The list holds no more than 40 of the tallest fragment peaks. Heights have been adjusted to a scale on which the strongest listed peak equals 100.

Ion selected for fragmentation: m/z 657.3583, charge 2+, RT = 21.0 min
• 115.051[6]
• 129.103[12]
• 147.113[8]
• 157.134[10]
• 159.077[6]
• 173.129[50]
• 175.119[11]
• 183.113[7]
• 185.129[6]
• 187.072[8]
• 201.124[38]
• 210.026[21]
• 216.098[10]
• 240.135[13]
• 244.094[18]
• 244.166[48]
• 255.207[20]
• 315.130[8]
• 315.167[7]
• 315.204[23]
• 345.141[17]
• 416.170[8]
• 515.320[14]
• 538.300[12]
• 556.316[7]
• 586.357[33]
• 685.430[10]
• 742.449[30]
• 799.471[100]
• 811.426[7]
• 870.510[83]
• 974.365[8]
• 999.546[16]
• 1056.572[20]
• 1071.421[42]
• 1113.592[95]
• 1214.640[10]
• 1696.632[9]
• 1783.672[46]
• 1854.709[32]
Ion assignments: 147.113 (y1), 244.166 (y2), 315.204 (y3), 515.320 (y5), 586.357 (y6), 685.430 (y7), 742.449 (y8), 799.471 (y9), 870.510 (y10), 999.546 (y11), 1056.572 (y12), 1113.592 (y13), 1214.640 (y14), 201.124 (b2), 315.167 (b4), 129.103 (y1-18), 183.113 (b2-18), 240.135 (b3-18), 173.129 (a2), 115.051 (int GG), 157.134 (int LA-28), 159.077 (int TG), 185.129 (int LA), 187.072 (int GE), 216.098 (int TGG), 244.094 (int GGE), 315.130 (int GGEA), 345.141 (int TGGE)
Candidate peptides:
* VTGGEAGGVASLAPK	99%
Chemical formula: C56H96N16O20
Error: +2.6 ppm
Intensity explained: 76%
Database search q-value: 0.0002
From protein: Ribosomal protein L11, domain containing protein (ACA1_094680, L8GJF0)
Position in protein: 17-31
Species: Acanthamoeba castellanii
Precursor neutral mass: 1312.702 Da

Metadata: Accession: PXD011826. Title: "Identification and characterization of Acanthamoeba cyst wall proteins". The sample under study is from Acanthamoeba castellanii str. Neff. Experimental condition: strain: Neff; material: purified mature cyst walls. The protein sample was treated with trypsin for digestion.